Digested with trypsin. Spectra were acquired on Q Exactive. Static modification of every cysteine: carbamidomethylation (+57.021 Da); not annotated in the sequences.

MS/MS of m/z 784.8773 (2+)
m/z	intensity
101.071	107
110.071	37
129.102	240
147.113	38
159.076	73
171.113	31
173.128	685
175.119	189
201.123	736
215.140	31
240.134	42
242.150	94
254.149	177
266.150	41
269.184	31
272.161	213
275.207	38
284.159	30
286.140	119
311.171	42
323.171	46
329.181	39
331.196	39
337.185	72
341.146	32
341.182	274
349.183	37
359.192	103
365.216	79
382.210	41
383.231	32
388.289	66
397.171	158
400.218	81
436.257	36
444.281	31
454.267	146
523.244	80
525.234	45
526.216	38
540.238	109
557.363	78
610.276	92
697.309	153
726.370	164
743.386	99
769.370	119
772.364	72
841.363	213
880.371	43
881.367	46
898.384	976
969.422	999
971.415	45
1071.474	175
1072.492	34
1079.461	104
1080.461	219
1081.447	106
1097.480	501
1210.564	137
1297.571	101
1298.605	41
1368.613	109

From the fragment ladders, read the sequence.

With m/z 784.8773 and charge 2+, the precursor has a neutral mass of 1567.740 Da.

For the y series, read from the C-terminus and start from water plus a proton (19.018):
y1 175.119: +156.101 = R
y3 349.183: +174.064 = a gap consistent with S + S
y5 523.244: +174.061 = a gap consistent with S + S
y6 610.276: +87.032 = S
y7 697.309: +87.033 = S
y9 841.363: +144.054 = a mass that would fit G + S
y10 898.384: +57.021 = G
y11 969.422: +71.038 = A
y12 1097.480: +128.058 = Q
y13 1210.564: +113.084 = L/I
From the last y ion up to MH+: 358.18 = unidentified residues

b-ion ladder, read starting at the N-terminus, from a single proton (1.007):
b2 201.123: +200.116 = a mass that would fit L/I + S, or T + V
b3 272.161: +71.038 = A
b4 359.192: +87.031 = S

Partial sequence: [200.116 Da]ASLQAG[144.054 Da]SS[174.061 Da][174.064 Da]R. L stands for leucine or isoleucine, which have the same mass.

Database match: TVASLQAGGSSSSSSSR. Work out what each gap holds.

TV weighs 200.116, for the gap of 200.116.
GS weighs 144.053, for the gap of 144.054.
SS weighs 174.064, for the gap of 174.061.
SS weighs 174.064, for the gap of 174.064.
Total: 1567.744 Da calculated, 1567.740 Da from the precursor.

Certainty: almost certain, 99%
Peaks accounted for: y11 = 969.42 | y10 = 898.38 | b2 = 201.12 | a2 = 173.13 | y12 = 1097.48 | b4-H2O = 341.18 | y12-NH3 = 1080.46 | b3 = 272.16 | y9 = 841.36 | y1 = 175.12 | b3-H2O = 254.15 | y7 = 697.31 | b5-H2O = 454.27 | y13 = 1210.56 | y12-H2O^2 = 540.24 | Imm-Q = 101.07 | y12-H2O = 1079.46 | b4 = 359.19 | internal LQ = 242.15 | y6 = 610.28 | internal ASLQ = 400.22 | y5 = 523.24 | internal AS = 159.08 | y10-H2O iso1 = 881.37 | y10-H2O = 880.37 | internal SLQ-H2O = 311.17 | internal SLQ = 329.18 | a4 = 331.20 | y3 = 349.18 | internal VA = 171.11